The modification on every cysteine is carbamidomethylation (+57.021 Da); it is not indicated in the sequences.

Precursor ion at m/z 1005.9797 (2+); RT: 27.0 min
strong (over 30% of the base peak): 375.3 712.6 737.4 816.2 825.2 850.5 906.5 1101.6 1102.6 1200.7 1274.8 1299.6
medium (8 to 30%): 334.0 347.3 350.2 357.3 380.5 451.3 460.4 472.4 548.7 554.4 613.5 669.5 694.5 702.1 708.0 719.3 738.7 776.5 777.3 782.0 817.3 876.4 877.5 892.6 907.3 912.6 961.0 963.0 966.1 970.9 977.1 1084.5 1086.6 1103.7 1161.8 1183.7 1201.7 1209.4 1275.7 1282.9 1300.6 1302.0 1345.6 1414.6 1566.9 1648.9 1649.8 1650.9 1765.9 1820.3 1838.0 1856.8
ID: AKYPHDVVNHLSCDEAR (99%)
Modifications: only the fixed ones | Intensity explained: 64% | Backbone bonds with an ion: 11 of 16 | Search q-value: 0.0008
Fragment matches:
y(3)-H2O	357.3
y(3)	375.3
b(4)	460.4
b(6)-H2O	694.5
y(12)^2+	708.0
b(6)	712.6
y(6)	737.4
y(13)^2+	776.5
y(14)-H2O^2+	816.2
y(14)^2+	825.2
y(7)	850.5
b(8)-H2O	892.6
y(15)^2+	906.5
y(9)-NH3	1084.5
y(9)	1101.6
y(9) isotope	1102.6
b(10)	1161.8
y(10)-NH3	1183.7
y(10)	1200.7
y(10) isotope	1201.7
b(11)	1274.8
b(11) isotope	1275.7
y(11)	1299.6
y(11) isotope	1300.6
y(12)	1414.6
y(14)	1648.9
y(14) isotope	1649.8
b(15)	1765.9

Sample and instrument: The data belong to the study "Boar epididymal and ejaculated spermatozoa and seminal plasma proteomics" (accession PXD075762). Organism of origin: Sus scrofa domesticus. Conditions of this sample: strain: Pietrain; material: ejaculated spermatozoa; health: mature fertile; fraction: gel band 16; extract: SDS extraction, SDS-PAGE in-gel tryptic digest. Proteins were subjected to digestion with trypsin. Instrument = LTQ Orbitrap Velos; fragmentation = CID. Fragment m/z values are accurate only to about 0.5.